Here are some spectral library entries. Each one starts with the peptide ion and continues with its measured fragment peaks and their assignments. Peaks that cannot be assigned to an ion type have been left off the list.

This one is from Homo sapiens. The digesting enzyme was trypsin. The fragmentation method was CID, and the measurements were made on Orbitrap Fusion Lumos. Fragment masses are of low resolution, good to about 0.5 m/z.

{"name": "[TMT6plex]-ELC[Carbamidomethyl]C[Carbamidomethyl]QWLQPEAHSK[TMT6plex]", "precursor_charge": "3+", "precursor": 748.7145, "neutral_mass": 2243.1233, "peak_list": [[376.3,241,"y1"],[449.5,622,"y6²⁺"],[463.4,328,"y2"],[464.4,74,"y2 isotope"],[554.0,567,"b6²⁺"],[600.3,259,"y3"],[610.6,136,"b7²⁺"],[629.6,82,"y13³⁺"],[632.4,154,"b3"],[633.5,73,"b3 isotope"],[671.4,146,"y4"],[674.6,103,"b8²⁺"],[727.0,76,"y10²⁺"],[792.4,90,"b4"],[800.5,72,"y5"],[897.6,1000,"y6"],[898.5,606,"y6 isotope"],[920.5,416,"b5"],[1025.6,100,"y7"],[1106.6,195,"b6"],[1121.7,105,"y8-NH3"],[1219.6,91,"b7"],[1347.7,210,"b8"]]}
Match confidence: 0.99

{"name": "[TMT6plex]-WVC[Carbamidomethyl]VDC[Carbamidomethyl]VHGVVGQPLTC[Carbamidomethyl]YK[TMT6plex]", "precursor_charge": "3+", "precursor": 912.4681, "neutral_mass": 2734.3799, "peak_list": [[376.2,61,"y1"],[506.1,61,"y6²⁺"],[643.6,240,"b8²⁺"],[672.2,662,"b9²⁺"],[699.4,117,"y3"],[721.3,462,"b10²⁺"],[757.5,102,"b4-NH3"],[771.2,769,"b11²⁺"],[794.8,174,"y12²⁺"],[799.8,230,"b12²⁺"],[863.4,571,"b13²⁺"],[889.5,165,"b5"],[890.4,95,"b5 isotope"],[968.8,113,"b15²⁺"],[1010.6,1000,"y6"],[1011.6,618,"y6 isotope"],[1019.3,47,"b16²⁺"],[1049.7,77,"b6"],[1121.6,50,"y7-NH3"],[1138.7,81,"y7"],[1148.7,193,"b7"],[1178.7,68,"y8-NH3"],[1195.7,404,"y8"],[1196.7,350,"y8 isotope"],[1285.6,110,"b8"],[1286.6,48,"b8 isotope"],[1294.7,257,"y9"],[1295.8,258,"y9 isotope"],[1393.9,52,"y10"],[1450.9,92,"y11"]]}
Match confidence: 0.99

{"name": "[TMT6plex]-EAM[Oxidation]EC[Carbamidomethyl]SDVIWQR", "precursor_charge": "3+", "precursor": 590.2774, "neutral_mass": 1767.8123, "peak_list": [[303.2,150,"y2"],[433.8,251,"b5²⁺"],[452.3,49,"y7²⁺"],[472.3,44,"y3-NH3"],[477.3,130,"b6²⁺"],[489.3,1000,"y3"],[490.3,111,"y3 isotope"],[525.7,142,"b7-H2O²⁺"],[532.4,80,"y8²⁺"],[534.8,840,"b7²⁺"],[577.3,119,"b3"],[602.4,960,"y4"],[640.9,805,"b9²⁺"],[684.5,46,"y5-NH3"],[701.6,209,"y5"],[706.4,137,"b4"],[733.9,350,"b10²⁺"],[798.0,71,"b11²⁺"],[816.6,127,"y6"],[866.4,91,"b5"],[903.5,152,"y7"],[953.5,52,"b6"],[1068.5,465,"b7"],[1167.5,158,"b8"],[1280.6,99,"b9"]]}
Match confidence: 0.99

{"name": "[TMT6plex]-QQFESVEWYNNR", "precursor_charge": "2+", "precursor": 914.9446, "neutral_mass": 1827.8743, "peak_list": [[330.3,76,"a1"],[358.3,202,"b1"],[386.2,45,"y3-NH3"],[403.2,36,"y3"],[458.3,42,"a2"],[486.3,232,"b2"],[549.3,52,"y4-NH3"],[566.3,129,"y4"],[605.4,88,"a3"],[633.4,164,"b3"],[734.5,105,"a4 or y5-H2O"],[752.4,871,"y5"],[753.4,36,"y5 isotope"],[762.5,491,"b4"],[821.5,36,"a5"],[831.5,65,"b5-H2O"],[849.5,288,"b5"],[881.5,231,"y6"],[906.4,558,"precursor-H2O²⁺"],[920.6,42,"a6"],[930.5,94,"b6-H2O"],[948.5,263,"b6"],[980.5,116,"y7"],[1049.6,92,"y8-H2O or a7"],[1060.5,54,"b7-NH3"],[1067.6,526,"y8"],[1068.6,36,"y8 isotope"],[1077.6,1000,"b7"],[1078.7,42,"b7 isotope"],[1178.5,39,"y9-H2O"],[1196.6,288,"y9"],[1235.6,71,"a8"],[1263.7,275,"b8"],[1343.7,417,"y10"],[1426.7,194,"b9"],[1453.7,112,"y11-H2O"],[1454.7,136,"y11-NH3"],[1471.7,390,"y11"],[1472.7,40,"y11 isotope"],[1540.8,97,"b10"],[1654.8,130,"b11"],[1655.8,39,"b11 isotope"]]}
Match confidence: 0.99